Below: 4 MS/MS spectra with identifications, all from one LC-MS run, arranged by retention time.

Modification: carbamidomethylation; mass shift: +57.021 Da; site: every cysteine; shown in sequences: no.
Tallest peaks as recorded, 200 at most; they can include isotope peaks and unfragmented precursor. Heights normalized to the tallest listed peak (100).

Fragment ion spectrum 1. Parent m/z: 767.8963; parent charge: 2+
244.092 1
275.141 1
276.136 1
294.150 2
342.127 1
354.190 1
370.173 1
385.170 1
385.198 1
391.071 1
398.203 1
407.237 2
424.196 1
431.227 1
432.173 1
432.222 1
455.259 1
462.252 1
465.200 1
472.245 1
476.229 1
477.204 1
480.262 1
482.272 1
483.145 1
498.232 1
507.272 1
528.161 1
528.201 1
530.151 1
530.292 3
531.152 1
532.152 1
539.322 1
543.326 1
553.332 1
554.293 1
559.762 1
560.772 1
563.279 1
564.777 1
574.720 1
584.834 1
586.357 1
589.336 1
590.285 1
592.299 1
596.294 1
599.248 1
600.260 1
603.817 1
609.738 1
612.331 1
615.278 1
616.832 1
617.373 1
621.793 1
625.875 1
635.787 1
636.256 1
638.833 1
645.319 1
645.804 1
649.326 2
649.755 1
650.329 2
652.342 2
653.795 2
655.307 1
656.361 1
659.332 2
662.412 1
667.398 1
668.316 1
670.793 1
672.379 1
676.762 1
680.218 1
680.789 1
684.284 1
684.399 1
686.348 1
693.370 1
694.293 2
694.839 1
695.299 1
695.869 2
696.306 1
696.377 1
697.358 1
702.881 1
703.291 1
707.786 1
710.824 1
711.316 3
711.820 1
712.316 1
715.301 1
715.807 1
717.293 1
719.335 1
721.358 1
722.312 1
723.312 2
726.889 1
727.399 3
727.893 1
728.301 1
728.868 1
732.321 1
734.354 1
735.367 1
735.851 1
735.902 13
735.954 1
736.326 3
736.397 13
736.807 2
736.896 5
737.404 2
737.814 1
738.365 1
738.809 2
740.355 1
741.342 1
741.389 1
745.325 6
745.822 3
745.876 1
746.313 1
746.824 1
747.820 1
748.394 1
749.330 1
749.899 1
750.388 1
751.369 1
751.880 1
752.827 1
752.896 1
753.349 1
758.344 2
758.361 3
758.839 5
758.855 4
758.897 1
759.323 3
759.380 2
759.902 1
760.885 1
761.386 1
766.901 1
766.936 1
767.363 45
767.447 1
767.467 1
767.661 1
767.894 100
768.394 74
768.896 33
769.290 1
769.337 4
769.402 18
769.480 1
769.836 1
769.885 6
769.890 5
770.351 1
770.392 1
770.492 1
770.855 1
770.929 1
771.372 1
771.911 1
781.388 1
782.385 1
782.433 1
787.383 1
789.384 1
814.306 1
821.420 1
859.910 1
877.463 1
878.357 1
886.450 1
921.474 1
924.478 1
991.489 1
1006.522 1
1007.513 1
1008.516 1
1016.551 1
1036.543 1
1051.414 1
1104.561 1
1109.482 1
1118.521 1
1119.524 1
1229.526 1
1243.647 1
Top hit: GSGTKVEQVNQLM(ox)K
Certainty: probable, 90%
Modified residues: oxidation on M13
Matched intensity: 50%
Neutral mass: 1533.778 Da
Peak annotations: 276.14 = y2-H2O, 294.15 = y2, 385.20 = b8-H2O²⁺, 407.24 = y3, 431.23 = b5, 530.29 = b6, 564.78 = b11²⁺, 584.83 = y10-CH4SO²⁺, 612.33 = b12-H2O²⁺, 616.83 = y10²⁺, 649.33 = y5, 659.33 = b7, 684.40 = y6-CH4SO, 694.84 = b13²⁺, 695.87 = y12²⁺, 696.38 = y12²⁺ isotope, 748.39 = y6, 758.90 = prec-H2O²⁺, 759.38 = prec-NH3²⁺, 767.89 = prec²⁺, 768.39 = prec²⁺ isotope, 768.90 = prec²⁺ 2nd isotope, 769.40 = prec²⁺ 3rd isotope, 770.35 = b8-NH3, 787.38 = b8, 886.45 = b9, 1104.56 = y9

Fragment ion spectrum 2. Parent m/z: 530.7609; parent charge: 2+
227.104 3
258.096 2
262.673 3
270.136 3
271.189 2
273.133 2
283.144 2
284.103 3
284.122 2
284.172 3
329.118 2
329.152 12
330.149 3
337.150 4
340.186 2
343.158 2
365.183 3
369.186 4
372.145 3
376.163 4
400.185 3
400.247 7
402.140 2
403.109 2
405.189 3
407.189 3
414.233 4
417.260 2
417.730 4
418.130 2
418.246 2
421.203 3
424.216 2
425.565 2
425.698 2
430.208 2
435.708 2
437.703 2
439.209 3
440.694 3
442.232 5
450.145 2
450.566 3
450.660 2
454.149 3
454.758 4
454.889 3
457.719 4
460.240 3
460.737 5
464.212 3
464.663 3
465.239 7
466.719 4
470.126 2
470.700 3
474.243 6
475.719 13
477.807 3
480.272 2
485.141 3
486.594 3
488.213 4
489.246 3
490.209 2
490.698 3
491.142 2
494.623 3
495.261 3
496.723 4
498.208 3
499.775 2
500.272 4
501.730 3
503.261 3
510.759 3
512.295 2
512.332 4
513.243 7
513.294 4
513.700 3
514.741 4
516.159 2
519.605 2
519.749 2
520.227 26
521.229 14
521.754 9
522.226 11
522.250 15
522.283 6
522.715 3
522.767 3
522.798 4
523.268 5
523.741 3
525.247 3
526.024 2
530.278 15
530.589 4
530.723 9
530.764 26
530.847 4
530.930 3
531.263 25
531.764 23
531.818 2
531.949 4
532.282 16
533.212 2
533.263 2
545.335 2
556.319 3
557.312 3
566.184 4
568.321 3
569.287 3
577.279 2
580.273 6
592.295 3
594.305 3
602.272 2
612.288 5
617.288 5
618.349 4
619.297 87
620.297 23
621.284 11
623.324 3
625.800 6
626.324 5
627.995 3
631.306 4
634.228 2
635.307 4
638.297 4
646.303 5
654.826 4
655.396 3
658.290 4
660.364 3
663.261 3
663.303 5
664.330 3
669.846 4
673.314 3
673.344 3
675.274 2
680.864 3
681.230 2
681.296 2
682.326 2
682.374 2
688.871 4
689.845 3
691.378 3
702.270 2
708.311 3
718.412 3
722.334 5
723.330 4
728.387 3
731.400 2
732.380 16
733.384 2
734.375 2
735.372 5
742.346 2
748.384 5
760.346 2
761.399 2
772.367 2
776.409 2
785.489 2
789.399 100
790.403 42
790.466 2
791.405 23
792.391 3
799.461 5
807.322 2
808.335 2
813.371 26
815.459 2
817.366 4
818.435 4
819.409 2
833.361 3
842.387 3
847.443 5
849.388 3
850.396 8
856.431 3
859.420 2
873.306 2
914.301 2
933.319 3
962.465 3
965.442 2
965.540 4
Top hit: DGVGIVNCAR
Certainty: probable, 90%
Modified residues: only the fixed ones
Matched intensity: 42%
Neutral mass: 1059.507 Da
Peak annotations: 329.15 = b4, 414.23 = a5, 424.22 = b5-H2O, 442.23 = b5, 520.23 = y4, 521.23 = y4 isotope, 521.75 = prec-H2O²⁺, 522.25 = prec-NH3²⁺, 530.76 = prec²⁺, 531.26 = prec²⁺ isotope, 531.76 = prec²⁺ 2nd isotope, 602.27 = y5-NH3, 619.30 = y5, 620.30 = y5 isotope, 732.38 = y6, 733.38 = y6 isotope, 772.37 = y7-NH3, 789.40 = y7, 790.40 = y7 isotope, 791.41 = y7 2nd isotope

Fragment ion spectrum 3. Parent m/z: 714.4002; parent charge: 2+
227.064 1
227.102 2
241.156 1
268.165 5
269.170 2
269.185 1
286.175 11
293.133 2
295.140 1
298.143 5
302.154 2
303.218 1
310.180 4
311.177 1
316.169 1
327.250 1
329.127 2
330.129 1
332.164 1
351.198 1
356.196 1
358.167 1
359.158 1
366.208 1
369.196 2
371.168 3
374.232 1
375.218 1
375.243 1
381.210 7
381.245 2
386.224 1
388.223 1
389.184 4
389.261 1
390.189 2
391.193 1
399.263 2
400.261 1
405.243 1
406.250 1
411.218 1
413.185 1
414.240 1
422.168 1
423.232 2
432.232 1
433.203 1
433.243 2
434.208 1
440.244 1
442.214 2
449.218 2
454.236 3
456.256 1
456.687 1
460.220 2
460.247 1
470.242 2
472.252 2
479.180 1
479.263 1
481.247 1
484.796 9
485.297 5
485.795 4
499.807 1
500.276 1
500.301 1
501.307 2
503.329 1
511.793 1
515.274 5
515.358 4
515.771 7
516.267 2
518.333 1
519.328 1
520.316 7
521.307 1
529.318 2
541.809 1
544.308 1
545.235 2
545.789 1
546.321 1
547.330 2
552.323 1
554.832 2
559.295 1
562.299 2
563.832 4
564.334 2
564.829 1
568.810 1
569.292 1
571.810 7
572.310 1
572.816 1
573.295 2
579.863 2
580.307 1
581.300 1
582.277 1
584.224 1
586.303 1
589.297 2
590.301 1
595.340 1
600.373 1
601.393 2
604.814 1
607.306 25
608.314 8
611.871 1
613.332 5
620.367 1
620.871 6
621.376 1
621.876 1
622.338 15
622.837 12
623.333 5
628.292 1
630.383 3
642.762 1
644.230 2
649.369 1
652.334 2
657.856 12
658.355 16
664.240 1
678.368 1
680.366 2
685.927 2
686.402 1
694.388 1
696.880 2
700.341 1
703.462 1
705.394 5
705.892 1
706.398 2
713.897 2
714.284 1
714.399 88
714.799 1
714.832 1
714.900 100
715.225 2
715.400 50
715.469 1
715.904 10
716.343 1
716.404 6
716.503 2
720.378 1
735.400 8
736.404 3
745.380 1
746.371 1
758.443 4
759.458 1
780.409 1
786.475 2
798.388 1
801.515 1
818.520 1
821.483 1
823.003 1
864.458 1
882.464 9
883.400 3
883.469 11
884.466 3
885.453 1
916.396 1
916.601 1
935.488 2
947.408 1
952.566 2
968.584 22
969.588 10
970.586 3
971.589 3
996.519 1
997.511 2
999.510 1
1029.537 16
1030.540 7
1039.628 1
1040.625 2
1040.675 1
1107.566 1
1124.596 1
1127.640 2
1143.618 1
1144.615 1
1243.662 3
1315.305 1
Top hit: IATLFFKPEAYK
Certainty: secure, 99%
Modified residues: none
Matched intensity: 62%
Neutral mass: 1426.786 Da
Peak annotations: 227.10 = int(PE), 268.17 = b3-H2O, 269.17 = b3-H2O isotope, 286.18 = b3, 310.18 = y2, 381.21 = y3, 381.25 = b4-H2O, 399.26 = b4, 433.24 = int(ATLF), 515.27 = y8²⁺, 518.33 = a5, 546.32 = b5, 571.81 = y9²⁺, 572.31 = y9²⁺ isotope, 572.82 = y9²⁺ 2nd isotope, 589.30 = y5-H2O, 590.30 = y5-H2O isotope, 607.31 = y5, 608.31 = y5 isotope, 613.33 = y10-H2O²⁺, 622.34 = y10²⁺, 622.84 = y10²⁺ isotope, 623.33 = y10²⁺ 2nd isotope, 657.86 = y11²⁺, 658.36 = y11²⁺ isotope, 705.39 = prec-H2O²⁺, 705.89 = prec-H2O²⁺ isotope, 714.40 = prec²⁺, 714.90 = prec²⁺ isotope, 715.40 = prec²⁺ 2nd isotope, 715.90 = prec²⁺ 3rd isotope, 735.40 = y6, 736.40 = y6 isotope, 821.48 = b7, 864.46 = y7-H2O, 882.46 = y7, 883.47 = y7 isotope, 884.47 = y7 2nd isotope, 1029.54 = y8, 1030.54 = y8 isotope, 1124.60 = y9-H2O, 1243.66 = y10

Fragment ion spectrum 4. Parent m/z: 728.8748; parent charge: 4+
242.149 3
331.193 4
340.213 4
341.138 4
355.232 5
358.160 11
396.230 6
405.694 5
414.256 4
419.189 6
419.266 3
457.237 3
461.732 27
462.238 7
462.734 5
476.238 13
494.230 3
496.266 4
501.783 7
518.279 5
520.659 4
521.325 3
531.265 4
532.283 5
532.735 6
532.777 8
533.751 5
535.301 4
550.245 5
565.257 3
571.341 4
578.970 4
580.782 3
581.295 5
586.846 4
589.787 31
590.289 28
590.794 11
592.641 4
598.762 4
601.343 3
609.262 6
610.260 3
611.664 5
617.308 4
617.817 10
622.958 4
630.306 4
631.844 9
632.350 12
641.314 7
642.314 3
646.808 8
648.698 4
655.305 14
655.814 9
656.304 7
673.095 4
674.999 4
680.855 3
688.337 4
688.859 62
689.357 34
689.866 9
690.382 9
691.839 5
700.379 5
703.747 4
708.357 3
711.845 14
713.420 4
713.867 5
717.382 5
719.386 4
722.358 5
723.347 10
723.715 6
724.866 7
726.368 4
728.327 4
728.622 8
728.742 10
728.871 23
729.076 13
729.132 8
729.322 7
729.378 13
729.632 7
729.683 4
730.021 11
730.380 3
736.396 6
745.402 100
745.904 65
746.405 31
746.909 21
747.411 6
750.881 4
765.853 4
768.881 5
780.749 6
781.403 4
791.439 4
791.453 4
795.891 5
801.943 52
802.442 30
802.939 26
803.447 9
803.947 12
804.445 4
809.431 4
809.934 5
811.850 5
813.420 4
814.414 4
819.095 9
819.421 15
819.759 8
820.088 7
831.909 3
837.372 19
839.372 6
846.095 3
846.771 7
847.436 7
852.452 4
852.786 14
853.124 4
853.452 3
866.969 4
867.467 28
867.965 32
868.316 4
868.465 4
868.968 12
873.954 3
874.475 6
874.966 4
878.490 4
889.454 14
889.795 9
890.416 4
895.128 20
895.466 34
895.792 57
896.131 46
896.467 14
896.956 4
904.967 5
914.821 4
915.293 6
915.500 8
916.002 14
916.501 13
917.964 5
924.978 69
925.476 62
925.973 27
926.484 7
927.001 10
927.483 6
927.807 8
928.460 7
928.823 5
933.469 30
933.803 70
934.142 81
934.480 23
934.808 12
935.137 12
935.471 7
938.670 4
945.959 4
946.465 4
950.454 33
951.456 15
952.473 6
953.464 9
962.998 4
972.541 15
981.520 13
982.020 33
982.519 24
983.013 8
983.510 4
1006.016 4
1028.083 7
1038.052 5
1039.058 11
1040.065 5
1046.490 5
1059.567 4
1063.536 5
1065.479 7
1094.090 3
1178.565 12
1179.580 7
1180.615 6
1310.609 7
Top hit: LDEVDHQILDMLIDNTRVPFTDIAK isolated at M+1
Certainty: probable, 90%
Modified residues: none
Matched intensity: 55%
Neutral mass: 2911.470 Da (M+1 peak)
Peak annotations: 242.15 = int(QI), 355.23 = int(QIL), 358.16 = b3, 419.19 = b7²⁺, 580.78 = b10-H2O²⁺, 589.79 = b10²⁺, 590.29 = b10²⁺ isotope, 590.79 = b10²⁺ 2nd isotope, 655.31 = b11²⁺, 688.86 = y12²⁺, 689.36 = y12²⁺ isotope, 711.85 = b12²⁺, 728.62 = prec⁴⁺, 728.87 = prec⁴⁺ isotope, 736.40 = y13-H2O²⁺, 745.40 = y13²⁺, 745.90 = y13²⁺ isotope, 746.41 = y13²⁺ 2nd isotope, 746.91 = y13²⁺ 3rd isotope, 780.75 = y20³⁺, 801.94 = y14²⁺, 802.44 = y14²⁺ isotope, 802.94 = y14²⁺ 2nd isotope, 803.45 = y14²⁺ 3rd isotope, 819.10 = y21³⁺, 837.37 = b7, 867.47 = y15²⁺, 867.97 = y15²⁺ isotope, 868.47 = y15²⁺ 2nd isotope, 895.13 = y23³⁺, 895.47 = y23³⁺ isotope, 924.98 = y16²⁺, 925.48 = y16²⁺ isotope, 925.97 = y16²⁺ 2nd isotope, 933.47 = y24³⁺, 933.80 = y24³⁺ isotope, 934.14 = y24³⁺ 2nd isotope, 934.48 = y24³⁺ 3rd isotope, 950.45 = b8, 951.46 = b8 isotope, 981.52 = y17²⁺, 982.02 = y17²⁺ isotope, 982.52 = y17²⁺ 2nd isotope, 983.01 = y17²⁺ 3rd isotope, 1038.05 = y18²⁺, 1063.54 = b9, 1178.57 = b10

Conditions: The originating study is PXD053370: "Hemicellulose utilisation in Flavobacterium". The sample analysed here came from Flavobacterium sp. F52. Cleaved with trypsin. Data acquired on Orbitrap Fusion.